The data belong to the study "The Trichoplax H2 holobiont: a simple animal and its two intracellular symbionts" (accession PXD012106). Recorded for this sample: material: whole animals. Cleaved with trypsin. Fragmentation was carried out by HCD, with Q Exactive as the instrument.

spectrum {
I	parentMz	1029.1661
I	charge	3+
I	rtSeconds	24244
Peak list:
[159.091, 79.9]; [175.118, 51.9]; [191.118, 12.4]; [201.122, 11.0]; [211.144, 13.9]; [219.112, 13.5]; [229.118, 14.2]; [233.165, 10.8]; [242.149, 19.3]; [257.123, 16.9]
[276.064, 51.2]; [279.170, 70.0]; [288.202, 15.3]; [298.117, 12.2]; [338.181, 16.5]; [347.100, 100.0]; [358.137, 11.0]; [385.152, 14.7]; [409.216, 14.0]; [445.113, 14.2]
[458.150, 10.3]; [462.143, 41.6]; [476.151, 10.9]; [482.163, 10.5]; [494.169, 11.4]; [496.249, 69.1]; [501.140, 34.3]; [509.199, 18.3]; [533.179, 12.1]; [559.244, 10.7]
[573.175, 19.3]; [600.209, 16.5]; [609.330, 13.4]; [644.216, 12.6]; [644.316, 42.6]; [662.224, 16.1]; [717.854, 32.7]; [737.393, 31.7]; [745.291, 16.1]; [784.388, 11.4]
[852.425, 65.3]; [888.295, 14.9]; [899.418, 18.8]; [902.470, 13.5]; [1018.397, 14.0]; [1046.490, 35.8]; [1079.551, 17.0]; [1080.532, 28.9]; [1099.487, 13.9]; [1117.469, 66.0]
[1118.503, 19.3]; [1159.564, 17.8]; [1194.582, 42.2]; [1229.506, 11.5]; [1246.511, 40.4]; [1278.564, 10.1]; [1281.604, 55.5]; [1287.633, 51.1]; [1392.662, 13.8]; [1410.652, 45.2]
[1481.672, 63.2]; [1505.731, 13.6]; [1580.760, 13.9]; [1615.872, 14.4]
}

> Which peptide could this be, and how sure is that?
VRNEIGDDFLQFAVAESDNIDQLSAYR (0.99)

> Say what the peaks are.
175.118 (y1), 191.118 (internal FA-CO), 201.122 (internal LS), 219.112 (internal FA), 229.118 (internal ID), 242.149 (internal LQ), 338.181 (y2), 409.216 (y3), 496.249 (y4), 609.330 (y5), 644.316 (b11++), 717.854 (b12++), 737.393 (y6), 784.388 (b7), 852.425 (y7), 899.418 (b8), 1046.490 (b9), 1079.551 (y9), 1159.564 (b10), 1194.582 (y10), 1281.604 (y11), 1287.633 (b11), 1410.652 (y12), 1481.672 (y13), 1505.731 (b13), 1580.760 (y14)
Likely also present: QGGDC(+57.02)VQC(+57.02)LVEWC(+57.02)DAFL [z=2] - 279.170 (y2), 358.137 (b4), 745.291 (b7), 1117.469 (b10), 1246.511 (b11)